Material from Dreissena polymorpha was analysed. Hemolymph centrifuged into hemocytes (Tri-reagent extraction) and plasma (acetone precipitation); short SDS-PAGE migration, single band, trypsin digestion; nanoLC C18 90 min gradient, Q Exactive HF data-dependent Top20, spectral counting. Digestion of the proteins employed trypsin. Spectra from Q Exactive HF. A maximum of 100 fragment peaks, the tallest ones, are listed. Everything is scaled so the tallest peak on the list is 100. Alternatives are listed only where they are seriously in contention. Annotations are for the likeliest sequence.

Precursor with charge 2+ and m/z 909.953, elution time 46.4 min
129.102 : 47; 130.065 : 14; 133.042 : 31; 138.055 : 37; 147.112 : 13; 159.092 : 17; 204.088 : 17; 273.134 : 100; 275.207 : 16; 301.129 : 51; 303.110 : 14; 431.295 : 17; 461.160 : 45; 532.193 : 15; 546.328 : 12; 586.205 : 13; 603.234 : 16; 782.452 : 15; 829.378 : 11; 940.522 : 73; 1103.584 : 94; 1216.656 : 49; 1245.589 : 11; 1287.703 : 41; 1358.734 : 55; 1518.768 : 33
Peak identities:
y1: 147.11
y2: 275.21
y4: 431.30
y5: 546.33
y7: 782.45
y9: 940.52
y10: 1103.58
y11: 1216.66
y12: 1287.70
y13: 1358.73
y14: 1518.77
b2: 301.13
b3: 461.16
b4: 532.19
b5: 603.23
y1-H2O: 129.10
b5-NH3: 586.21
a2: 273.13
int C[+57.0215]AA: 303.11
imm(C(cam)): 133.04
imm(W): 159.09
Candidates, best first:
1) NWC[+57.0215]AALYGTHVDGVKK, 99%
Molecular formula: C81H123N23O23S | Calculated monoisotopic mass: 1817.8883 Da | Measured neutral mass: 1817.891 Da